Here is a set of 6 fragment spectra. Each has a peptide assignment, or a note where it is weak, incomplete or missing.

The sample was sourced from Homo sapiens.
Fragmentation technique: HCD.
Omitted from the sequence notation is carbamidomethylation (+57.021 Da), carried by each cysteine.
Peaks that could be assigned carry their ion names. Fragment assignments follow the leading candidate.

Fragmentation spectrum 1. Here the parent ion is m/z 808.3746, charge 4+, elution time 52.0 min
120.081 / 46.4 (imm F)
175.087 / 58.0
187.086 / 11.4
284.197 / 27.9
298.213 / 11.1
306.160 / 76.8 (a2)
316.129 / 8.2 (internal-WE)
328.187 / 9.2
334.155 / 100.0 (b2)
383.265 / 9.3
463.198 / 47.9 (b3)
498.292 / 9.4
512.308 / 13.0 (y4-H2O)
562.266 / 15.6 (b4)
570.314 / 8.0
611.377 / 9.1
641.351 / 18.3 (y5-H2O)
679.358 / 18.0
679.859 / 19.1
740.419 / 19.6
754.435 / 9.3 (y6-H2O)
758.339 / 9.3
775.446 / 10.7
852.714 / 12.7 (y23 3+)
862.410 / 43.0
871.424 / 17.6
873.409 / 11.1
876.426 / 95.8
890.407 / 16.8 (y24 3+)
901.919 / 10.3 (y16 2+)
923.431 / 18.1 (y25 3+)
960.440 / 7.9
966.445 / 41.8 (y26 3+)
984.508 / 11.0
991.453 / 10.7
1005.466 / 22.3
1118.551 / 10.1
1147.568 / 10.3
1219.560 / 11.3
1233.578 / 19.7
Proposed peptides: {"FWEVISDEHGIDPTGTYHGDSDLQ(deam)LERI": "toss-up", "FWEVISDEHGIDPTGTYHGDSDLQLERI as its M+1 isotope": "long shot"}

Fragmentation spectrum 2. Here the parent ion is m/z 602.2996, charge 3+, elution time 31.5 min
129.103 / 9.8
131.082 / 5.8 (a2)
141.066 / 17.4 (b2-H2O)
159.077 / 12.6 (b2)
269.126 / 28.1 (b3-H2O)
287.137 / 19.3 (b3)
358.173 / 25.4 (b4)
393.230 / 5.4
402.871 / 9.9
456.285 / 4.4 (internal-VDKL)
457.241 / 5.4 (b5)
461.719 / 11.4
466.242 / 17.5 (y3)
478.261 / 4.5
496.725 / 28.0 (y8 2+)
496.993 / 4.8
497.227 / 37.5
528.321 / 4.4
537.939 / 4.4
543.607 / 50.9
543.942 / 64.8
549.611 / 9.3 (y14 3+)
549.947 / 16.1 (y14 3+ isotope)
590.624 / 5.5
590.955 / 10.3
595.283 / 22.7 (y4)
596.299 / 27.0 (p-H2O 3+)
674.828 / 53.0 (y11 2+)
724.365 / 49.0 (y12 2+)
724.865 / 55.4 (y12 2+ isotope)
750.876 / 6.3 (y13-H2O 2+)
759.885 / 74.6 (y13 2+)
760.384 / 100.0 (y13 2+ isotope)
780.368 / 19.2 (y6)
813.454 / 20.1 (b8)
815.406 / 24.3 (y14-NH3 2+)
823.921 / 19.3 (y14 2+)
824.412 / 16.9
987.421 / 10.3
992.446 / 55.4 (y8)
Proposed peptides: {"GTQAVDKLPDGQEYQR": "near certain"}
Monoisotopic mass: 1803.8751 Da
Bonds covered: 8 of 15
Protein match: Ubiquitin carboxyl-terminal hydrolase 10 (USP10, Q14694)
Order not fixed by the main ion series: G1-T2, D6-L8, P9-D10, G11-Q12, Y14-R16

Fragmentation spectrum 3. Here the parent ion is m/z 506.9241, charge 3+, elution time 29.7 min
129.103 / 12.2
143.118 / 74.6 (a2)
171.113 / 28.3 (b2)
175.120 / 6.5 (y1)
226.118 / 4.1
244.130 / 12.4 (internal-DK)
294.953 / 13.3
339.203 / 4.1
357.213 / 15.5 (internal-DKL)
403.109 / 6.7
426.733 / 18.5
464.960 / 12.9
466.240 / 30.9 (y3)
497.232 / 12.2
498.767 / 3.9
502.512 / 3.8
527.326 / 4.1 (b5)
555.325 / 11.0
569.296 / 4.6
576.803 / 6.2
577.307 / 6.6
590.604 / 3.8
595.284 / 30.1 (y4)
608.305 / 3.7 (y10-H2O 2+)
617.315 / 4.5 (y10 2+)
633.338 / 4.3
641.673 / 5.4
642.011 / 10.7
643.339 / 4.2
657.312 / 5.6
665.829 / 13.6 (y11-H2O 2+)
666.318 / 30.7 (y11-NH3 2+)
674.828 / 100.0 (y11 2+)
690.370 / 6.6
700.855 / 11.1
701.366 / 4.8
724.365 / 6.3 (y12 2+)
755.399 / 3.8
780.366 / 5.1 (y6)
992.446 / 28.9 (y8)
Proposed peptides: {"AVDKLPDGQEYQR": "near certain"}
Monoisotopic mass: 1517.7474 Da
Bonds covered: 8 of 12
Protein match: Ubiquitin carboxyl-terminal hydrolase 10 (USP10, Q14694)
Order not fixed by the main ion series: K4-L5, P6-D7, G8-Q9, Y11-Q12

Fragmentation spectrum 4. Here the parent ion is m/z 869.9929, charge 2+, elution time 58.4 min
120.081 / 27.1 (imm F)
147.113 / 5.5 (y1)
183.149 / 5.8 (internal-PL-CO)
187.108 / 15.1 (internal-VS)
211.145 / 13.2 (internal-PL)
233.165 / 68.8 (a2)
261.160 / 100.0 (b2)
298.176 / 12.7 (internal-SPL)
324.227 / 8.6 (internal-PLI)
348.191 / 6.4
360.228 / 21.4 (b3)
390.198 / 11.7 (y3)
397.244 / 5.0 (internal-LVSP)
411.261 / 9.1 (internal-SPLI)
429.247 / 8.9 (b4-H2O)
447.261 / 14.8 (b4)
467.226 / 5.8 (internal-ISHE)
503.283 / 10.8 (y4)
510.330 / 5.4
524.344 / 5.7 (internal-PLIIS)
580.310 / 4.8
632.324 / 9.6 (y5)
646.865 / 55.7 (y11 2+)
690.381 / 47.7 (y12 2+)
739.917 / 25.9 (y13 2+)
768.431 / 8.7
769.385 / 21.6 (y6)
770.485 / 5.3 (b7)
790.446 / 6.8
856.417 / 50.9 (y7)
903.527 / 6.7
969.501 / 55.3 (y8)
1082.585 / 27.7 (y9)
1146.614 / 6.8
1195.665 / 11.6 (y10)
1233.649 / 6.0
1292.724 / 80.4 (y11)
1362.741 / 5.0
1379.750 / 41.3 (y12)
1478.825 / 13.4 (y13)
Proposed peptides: {"FLVSPLIISHEINQ(deam)K": "very likely", "FLVSPLIISHEIN(deam)QK": "long shot"}
Monoisotopic mass: 1737.9665 Da
Bonds covered: 12 of 14
Protein match: G protein-activated inward rectifier potassium channel 4 (KCNJ5, P48544)
Order not fixed by the main ion series: F1-L2, N13-Q14

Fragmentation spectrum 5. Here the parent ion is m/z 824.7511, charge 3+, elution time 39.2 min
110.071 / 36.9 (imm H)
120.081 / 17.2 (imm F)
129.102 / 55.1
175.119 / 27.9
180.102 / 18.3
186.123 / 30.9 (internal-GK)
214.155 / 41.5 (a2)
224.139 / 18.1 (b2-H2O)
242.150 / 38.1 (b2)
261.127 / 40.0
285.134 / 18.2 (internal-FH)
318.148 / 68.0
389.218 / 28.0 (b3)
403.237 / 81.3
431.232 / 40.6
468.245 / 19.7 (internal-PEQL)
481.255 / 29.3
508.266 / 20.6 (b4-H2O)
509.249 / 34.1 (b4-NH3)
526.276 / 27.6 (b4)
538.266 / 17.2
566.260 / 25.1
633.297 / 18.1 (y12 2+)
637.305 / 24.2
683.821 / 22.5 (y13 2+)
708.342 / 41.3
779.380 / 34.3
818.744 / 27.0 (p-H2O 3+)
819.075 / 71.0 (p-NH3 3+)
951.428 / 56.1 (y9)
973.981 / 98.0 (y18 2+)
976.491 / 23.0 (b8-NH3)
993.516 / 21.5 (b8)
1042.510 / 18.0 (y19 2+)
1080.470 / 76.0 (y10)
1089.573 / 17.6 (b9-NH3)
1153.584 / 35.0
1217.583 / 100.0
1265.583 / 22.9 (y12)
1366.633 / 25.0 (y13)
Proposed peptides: {"QLFHPEQLITGKEDAANNYARG": "very likely"}
Monoisotopic mass: 2471.2193 Da
Bonds covered: 8 of 21
Order not fixed by the main ion series: Q1-L2, P5-L8, G11-K12, D14-G22

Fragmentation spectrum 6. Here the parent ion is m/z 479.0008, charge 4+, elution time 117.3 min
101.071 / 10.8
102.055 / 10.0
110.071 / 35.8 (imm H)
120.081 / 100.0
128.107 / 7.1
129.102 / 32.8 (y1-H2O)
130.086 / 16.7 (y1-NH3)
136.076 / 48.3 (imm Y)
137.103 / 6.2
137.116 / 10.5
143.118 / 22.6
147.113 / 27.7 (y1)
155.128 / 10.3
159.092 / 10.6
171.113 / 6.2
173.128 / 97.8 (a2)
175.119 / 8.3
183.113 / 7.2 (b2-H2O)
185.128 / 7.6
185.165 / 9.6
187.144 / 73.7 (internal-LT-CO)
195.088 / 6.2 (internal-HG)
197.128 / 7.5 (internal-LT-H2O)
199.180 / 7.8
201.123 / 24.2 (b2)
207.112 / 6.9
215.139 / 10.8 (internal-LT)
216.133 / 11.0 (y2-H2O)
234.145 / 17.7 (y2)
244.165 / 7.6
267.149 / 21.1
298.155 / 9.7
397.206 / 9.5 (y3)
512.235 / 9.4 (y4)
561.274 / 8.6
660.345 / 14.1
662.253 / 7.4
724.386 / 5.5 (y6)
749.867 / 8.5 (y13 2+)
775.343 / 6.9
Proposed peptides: {"SLTLN(deam)TNHGHILVDYSK": "toss-up", "SLTLNTN(deam)HGHILVDYSK": "toss-up"}
Protein match: Glucose-6-phosphate isomerase (GPI, P06744)